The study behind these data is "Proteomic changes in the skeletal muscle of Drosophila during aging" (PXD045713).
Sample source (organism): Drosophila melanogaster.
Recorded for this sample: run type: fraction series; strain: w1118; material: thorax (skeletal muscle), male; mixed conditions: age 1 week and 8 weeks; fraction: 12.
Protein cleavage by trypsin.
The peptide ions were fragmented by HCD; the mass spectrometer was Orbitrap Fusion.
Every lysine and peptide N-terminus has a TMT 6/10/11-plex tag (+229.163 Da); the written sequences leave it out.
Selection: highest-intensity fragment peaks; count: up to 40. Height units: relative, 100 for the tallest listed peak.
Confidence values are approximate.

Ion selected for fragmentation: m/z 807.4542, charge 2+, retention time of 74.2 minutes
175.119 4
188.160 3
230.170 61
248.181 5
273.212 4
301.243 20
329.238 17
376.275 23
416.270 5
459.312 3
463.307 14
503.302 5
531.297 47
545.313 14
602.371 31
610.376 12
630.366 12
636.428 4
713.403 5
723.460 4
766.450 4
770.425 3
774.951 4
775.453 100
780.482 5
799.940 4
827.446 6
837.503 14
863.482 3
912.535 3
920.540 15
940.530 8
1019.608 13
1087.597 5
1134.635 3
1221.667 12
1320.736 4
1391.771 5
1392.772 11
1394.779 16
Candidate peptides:
- VSDVM(+15.99)GGLFSK (99%)
Modified residues: oxidation on M5
Monoisotopic mass: 1612.8900 Da
Error: +2.4 ppm
Share of listed intensity explained: 83%
Backbone bonds with an ion: 10 of 10
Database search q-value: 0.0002
Observed mass: 1612.894 Da
Assigned peaks: 775.45: parent-CH4SO^2, 230.17: intact tag, 531.30: b3, 602.37: a4, 376.28: y1, 301.24: a1, 329.24: b1, 920.54: y7-CH4SO, 463.31: y2, 837.50: y6, 1019.61: y8-CH4SO, 630.37: b4, 1221.67: y10-CH4SO, 610.38: y3, 940.53: b8-CH4SO, 827.45: b7-CH4SO, 780.48: y5, 416.27: b2, 1087.60: b9-CH4SO, 713.40: b5-CH4SO, 503.30: a3, 723.46: y4, 770.43: b6-CH4SO, 1134.64: y9-CH4SO